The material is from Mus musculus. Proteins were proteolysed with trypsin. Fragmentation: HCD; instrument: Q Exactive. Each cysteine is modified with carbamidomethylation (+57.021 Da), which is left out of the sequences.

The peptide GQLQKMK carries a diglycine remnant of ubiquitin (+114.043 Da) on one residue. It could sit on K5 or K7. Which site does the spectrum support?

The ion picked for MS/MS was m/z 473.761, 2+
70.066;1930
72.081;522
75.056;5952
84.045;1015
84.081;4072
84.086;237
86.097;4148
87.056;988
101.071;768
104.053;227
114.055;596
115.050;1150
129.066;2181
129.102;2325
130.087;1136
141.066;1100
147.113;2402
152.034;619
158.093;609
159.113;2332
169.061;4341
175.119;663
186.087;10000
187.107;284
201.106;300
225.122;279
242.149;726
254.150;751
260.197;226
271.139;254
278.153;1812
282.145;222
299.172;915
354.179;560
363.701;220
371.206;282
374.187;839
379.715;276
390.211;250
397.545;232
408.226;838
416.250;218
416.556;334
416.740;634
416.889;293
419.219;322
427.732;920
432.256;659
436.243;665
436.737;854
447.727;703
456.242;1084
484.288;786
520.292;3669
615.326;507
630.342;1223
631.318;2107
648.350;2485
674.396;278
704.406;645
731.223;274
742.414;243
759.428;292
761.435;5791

The peptide is GQLQK(gg)MK; the site is K5. Judged by y1 at 147.113 and y2 at 278.153, the fit is to K5 and not to K7.

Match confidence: confident, 99%
Peak identities: 84.05 -> immonium Q-NH3; 84.08 -> immonium K-NH3; 86.10 -> immonium L/I; 101.07 -> immonium Q; 104.05 -> immonium M; 129.10 -> y1-H2O; 130.09 -> y1-NH3; 147.11 -> y1; 158.09 -> a2; 169.06 -> b2-NH3; 186.09 -> b2; 242.15 -> int(QL); 278.15 -> y2; 282.15 -> b3-NH3; 299.17 -> b3; 371.21 -> int(QK(gg)); 374.19 -> int(K(gg)M); 436.74 -> y6-NH3++; 484.29 -> int(LQK(gg)); 520.29 -> y3; 615.33 -> int(LQK(gg)M); 630.34 -> y4-H2O; 631.32 -> y4-NH3; 648.35 -> y4; 761.44 -> y5